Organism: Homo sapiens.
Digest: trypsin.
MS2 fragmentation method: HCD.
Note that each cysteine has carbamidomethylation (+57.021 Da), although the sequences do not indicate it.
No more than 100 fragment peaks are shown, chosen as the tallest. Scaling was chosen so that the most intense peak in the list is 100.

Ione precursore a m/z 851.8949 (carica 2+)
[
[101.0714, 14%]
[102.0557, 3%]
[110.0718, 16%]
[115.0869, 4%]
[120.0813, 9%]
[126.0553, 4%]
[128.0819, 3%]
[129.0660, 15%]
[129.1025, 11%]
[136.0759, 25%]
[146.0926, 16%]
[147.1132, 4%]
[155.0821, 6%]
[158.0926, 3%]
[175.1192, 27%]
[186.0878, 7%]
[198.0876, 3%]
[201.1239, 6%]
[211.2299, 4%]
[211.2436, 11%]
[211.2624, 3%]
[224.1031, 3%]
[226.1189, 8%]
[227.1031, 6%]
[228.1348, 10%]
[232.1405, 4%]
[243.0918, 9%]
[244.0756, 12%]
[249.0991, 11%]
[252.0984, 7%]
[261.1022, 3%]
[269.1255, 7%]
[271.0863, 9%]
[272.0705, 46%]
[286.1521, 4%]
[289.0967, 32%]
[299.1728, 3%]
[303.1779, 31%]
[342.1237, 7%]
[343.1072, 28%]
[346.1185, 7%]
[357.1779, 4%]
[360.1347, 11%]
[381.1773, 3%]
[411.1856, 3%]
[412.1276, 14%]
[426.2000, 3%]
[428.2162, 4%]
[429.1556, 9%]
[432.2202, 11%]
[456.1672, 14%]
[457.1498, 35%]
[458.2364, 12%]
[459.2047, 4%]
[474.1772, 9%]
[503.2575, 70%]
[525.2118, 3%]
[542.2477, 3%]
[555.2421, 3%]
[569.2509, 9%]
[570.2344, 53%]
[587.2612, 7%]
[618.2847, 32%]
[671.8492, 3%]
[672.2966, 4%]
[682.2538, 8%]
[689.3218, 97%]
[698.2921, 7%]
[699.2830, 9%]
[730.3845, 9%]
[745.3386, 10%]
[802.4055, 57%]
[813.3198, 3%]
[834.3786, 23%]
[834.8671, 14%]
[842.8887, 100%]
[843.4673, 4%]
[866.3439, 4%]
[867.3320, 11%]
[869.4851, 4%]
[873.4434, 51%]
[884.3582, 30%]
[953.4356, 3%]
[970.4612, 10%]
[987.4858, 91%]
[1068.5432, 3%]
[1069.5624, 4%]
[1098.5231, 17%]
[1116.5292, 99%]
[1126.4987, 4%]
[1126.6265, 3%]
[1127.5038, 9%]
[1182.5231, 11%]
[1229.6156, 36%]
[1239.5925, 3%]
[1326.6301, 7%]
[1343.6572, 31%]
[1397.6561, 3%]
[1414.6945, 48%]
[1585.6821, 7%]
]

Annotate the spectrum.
[(175.1192, "y1+ +R"), (303.1779, "y2+ +Q"), (432.2202, "y3+ +E"), (503.2575, "y4+ +A"), (618.2847, "y5+ +D"), (689.3218, "y6+ +A"), (802.4055, "y7+ +I"), (873.4434, "y8+ +A"), (987.4858, "y9+ +N"), (1116.5292, "y10+ +Q[Deamidated]"), (1229.6156, "y11+ +L"), (1343.6572, "y12+ +N"), (1414.6945, "y13+ +A"), (289.0967, "b2+ +QC"), (360.1347, "b3+ +A"), (474.1772, "b4+ +N"), (587.2612, "b5+ +L"), (158.0926, "y1-NH3+"), (286.1521, "y2-NH3+"), (672.2966, "y6-NH3+"), (428.2162, "y8-H2O++"), (970.4612, "y9-NH3+"), (1098.5231, "y10-H2O+"), (1326.6301, "y12-NH3+"), (1397.6561, "y13-NH3+"), (271.0863, "b2-H2O+"), (272.0705, "b2-NH3+"), (342.1237, "b3-H2O+"), (343.1072, "b3-NH3+"), (456.1672, "b4-H2O+"), (457.1498, "b4-NH3+"), (569.2509, "b5-H2O+"), (570.2344, "b5-NH3+"), (698.2921, "b6-H2O+"), (699.2830, "b6-NH3+"), (813.3198, "b7-NH3+"), (884.3582, "b8-NH3+"), (1182.5231, "b11-H2O+"), (101.0714, "a1+"), (261.1022, "a2+"), (842.8887, "prec-H2O++"), (186.0878, "int(AN)"), (228.1348, "int(NL)"), (299.1728, "int(ANL)"), (346.1185, "int(CAN)"), (357.1779, "int(NLQ[Deamidated])"), (459.2047, "int(CANL)"), (102.0557, "imm E")]

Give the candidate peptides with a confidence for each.
* QCANLQ[Deamidated]NAIADAEQR | high